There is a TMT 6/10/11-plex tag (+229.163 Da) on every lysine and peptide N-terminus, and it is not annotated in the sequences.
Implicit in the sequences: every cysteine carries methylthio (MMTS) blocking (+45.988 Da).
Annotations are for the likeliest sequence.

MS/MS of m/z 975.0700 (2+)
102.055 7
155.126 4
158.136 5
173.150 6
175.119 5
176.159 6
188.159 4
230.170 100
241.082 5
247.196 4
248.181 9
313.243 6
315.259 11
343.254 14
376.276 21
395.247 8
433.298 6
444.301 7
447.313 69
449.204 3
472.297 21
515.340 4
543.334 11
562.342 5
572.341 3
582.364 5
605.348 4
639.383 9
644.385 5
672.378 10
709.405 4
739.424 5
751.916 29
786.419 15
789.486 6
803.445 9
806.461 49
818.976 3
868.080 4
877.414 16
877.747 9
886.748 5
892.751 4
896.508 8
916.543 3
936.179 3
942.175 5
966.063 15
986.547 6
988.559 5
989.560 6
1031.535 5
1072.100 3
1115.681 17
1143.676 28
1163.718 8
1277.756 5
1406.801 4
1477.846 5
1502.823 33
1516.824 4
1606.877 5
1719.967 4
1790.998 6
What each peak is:
376.276 → y1
447.313 → y2
562.342 → y3
709.405 → y4
806.461 → y5
1163.718 → y6
582.364 → y6++
1277.756 → y7
639.383 → y7++
1406.801 → y8
1477.846 → y9
739.424 → y9++
1606.877 → y10
343.254 → b1
472.297 → b2
543.334 → b3
672.378 → b4
786.419 → b5
1143.676 → b6
572.341 → b6++
1502.823 → b9
751.916 → b9++
315.259 → a1
444.301 → a2
515.340 → a3
644.385 → a4
1115.681 → a6
966.063 → precursor-H2O++
102.055 → imm. E
230.170 → whole tag
Assignment: IEAQ[+0.9840]NKPFDAK, 99%
Mods: deamidation on Q4
Chemical formula: C80[13C]12H148N17[15N]3O25
Calculated monoisotopic mass: 1948.1238 Da
Mass error: +0.8 ppm
Intensity explained: 74%
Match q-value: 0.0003
Precursor neutral mass: 1948.125 Da

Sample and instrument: The sample is from Mus musculus. Experimental condition: strain: C57BL/6J; material: quadriceps muscle; extract: TiO2 phosphopeptide enrichment (acetyl-lysine flow-through); sex: male; mixed groups: young, aged, aged + Corylin, pooled reference. Protein cleavage by trypsin. The mass spectrometer was Orbitrap Fusion Lumos.